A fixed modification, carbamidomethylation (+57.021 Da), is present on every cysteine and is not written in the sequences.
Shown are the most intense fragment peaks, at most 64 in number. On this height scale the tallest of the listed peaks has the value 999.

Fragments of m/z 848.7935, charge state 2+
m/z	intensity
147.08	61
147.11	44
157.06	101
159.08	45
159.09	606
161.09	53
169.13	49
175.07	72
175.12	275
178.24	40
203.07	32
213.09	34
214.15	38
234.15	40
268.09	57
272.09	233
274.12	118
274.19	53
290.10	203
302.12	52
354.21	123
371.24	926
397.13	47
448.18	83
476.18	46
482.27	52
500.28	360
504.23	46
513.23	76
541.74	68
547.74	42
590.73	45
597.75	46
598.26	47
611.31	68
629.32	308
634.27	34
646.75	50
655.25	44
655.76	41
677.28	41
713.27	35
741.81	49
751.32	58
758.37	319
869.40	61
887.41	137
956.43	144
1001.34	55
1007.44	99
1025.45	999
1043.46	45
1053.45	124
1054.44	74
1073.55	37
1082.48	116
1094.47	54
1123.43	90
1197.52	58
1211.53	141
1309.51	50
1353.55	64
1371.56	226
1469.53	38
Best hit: SSDWS(ph)S(ph)EEEEPVR (0.99)
Modifications: phosphorylation on S5 and phosphorylation on S6
Chemical formula: C63H95N17O34P2
Precursor error: +1.3 ppm
Share of listed intensity explained: 58%
Taxon: Mus musculus
Peaks accounted for: 175.12 is y1, 274.19 is y2, 371.24 is y3, 500.28 is y4, 629.32 is y5, 758.37 is y6, 887.41 is y7, 175.07 is b2, 290.10 is b3, 476.18 is b4, 354.21 is y3-NH3, 482.27 is y4-H2O, 611.31 is y5-H2O, 869.40 is y7-H2O, 956.43 is y8-H3PO4, 1123.43 is y9-H3PO4, 1309.51 is y10-H3PO4, 157.06 is b2-H2O, 272.09 is b3-H2O, 147.08 is a2, 448.18 is a4, 203.07 is internal SD, 274.12 is internal DW-CO, 302.12 is internal DW, 159.09 is Imm-W

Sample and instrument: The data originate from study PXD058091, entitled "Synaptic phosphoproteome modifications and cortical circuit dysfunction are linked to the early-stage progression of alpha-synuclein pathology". Sample: Mus musculus. Conditions of this sample: strain: C57; material: sensorimotor cortex homogenate; treatment: alpha-synuclein preformed fibrils; time: 3 months post-injection; extract: phosphopeptide enrichment (PolyMAC). The enzyme used for digestion was trypsin. Spectra were recorded on Orbitrap Fusion Lumos using HCD fragmentation.